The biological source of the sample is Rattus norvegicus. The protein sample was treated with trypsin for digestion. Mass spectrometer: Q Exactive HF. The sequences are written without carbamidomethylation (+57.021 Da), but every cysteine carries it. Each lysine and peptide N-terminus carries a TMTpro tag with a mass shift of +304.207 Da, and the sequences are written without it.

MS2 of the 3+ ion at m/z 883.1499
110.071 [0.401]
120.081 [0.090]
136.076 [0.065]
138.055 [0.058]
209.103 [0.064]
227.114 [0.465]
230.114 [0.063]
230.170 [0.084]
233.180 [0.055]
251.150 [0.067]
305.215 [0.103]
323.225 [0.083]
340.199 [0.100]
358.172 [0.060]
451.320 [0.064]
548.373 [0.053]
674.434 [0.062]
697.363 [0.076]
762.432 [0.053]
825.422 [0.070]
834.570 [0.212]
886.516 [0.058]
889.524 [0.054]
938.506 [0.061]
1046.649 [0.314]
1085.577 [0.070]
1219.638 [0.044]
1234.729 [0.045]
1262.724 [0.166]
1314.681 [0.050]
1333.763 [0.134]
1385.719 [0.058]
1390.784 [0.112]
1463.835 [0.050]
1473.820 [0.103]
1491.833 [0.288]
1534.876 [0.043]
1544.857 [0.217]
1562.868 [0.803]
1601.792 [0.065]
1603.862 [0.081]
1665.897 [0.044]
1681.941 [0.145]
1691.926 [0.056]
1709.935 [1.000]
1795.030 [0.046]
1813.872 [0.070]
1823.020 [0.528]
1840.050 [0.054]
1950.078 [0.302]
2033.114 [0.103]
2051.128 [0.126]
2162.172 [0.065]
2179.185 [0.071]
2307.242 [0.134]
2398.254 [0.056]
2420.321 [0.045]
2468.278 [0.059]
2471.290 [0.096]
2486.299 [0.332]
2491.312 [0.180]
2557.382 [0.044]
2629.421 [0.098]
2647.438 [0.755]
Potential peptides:
1. PKPDSEAGTAFIQTQQLHA (99%)
Modified residues: only the fixed ones
Elemental formula: C105[13C]14H189N27[15N]4O36
Mass error: +0.6 ppm
Matched intensity: 73%
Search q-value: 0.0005
Cleavage: one end was not made by the enzyme
Residues whose order the peaks leave open: P1-K2, P3-D4, S5-E6, T14-Q16, H18-A19
Peak assignments: b11 (1709.94), b10 (1562.87), prec (2647.44), b12 (1823.02), y2 (227.11), Imm-H (110.07), b4 (1046.65), b9 (1491.83), b10-H2O (1544.86), b2 (834.57), b6 (1262.72), a11 (1681.94), b7 (1333.76), b8 (1390.78), tag ion (305.22), b9-H2O (1473.82), y3 (340.20), Imm-F (120.08), y6 (697.36), y9 (1085.58), y7 (825.42), y17 (1813.87), int(LH) (251.15), y15 (1601.79), b15-H2O (2162.17), y2-H2O (209.10), int(QT) (230.11), y8 (938.51), int(QTQ) (358.17), y13 (1385.72), b11-H2O (1691.93), a9 (1463.84), y12 (1314.68), a12 (1795.03), a6 (1234.73), a10 (1534.88)